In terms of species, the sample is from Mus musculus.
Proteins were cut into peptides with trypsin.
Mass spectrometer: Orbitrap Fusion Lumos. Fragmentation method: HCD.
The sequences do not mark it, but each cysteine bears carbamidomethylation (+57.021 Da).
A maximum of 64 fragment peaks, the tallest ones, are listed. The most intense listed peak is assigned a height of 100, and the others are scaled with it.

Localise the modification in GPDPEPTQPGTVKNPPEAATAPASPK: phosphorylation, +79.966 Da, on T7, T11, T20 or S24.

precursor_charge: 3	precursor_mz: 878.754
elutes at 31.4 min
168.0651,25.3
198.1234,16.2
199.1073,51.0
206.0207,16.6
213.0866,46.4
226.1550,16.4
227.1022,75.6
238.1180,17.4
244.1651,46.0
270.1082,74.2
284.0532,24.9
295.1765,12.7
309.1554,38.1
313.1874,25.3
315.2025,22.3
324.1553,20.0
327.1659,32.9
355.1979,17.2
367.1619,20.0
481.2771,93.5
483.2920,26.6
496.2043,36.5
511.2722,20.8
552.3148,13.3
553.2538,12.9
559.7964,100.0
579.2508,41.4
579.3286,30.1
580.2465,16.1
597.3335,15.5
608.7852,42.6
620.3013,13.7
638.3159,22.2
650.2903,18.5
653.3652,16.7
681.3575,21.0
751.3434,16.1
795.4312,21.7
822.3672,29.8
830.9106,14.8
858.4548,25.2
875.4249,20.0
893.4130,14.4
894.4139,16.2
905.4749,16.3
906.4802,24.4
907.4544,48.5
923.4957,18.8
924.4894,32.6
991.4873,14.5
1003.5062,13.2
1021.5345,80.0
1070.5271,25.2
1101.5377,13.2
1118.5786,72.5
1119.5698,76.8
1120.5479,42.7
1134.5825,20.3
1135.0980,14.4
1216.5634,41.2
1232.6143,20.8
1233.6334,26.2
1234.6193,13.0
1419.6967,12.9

There is a fit between y(5) at 579.2508 and y(6) at 650.2903 and S24, and none between y(5) at 579.2508 and y(6) at 650.2903 and T20. y(5) at 579.2508, y(12)^2+ at 608.7852 and y(12) at 1216.5634 will fit S24 but will not fit T11. Take y(5) at 579.2508, y(12)^2+ at 608.7852 and y(12) at 1216.5634: this evidence fits S24 and not T7. GPDPEPTQPGTVKNPPEAATAPAS(+79.97)PK, modified at S24.

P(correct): 99%
Peaks accounted for:
199.1073,internal PT
213.0866,internal PD
226.1550,y(2)-18
227.1022,internal PE
244.1651,y(2)
270.1082,b(3)
309.1554,internal NPP
313.1874,y(3)-98
324.1553,internal PEP
327.1659,internal PTQ
355.1979,internal PGTV
367.1619,b(4)
481.2771,y(5)-98
483.2920,internal PGTVK
496.2043,b(5)
511.2722,y(11)-98^2+
552.3148,y(6)-98
559.7964,y(12)-98^2+
579.2508,y(5)
597.3335,internal PGTVKN
608.7852,y(12)^2+
650.2903,y(6)
653.3652,y(7)-98
751.3434,y(7)
795.4312,y(9)-98
822.3672,b(8)
893.4130,y(9)
894.4139,y(9) isotope
924.4894,y(10)-98
1021.5345,y(11)-98
1118.5786,y(12)-98
1216.5634,y(12)
1232.6143,y(13)-98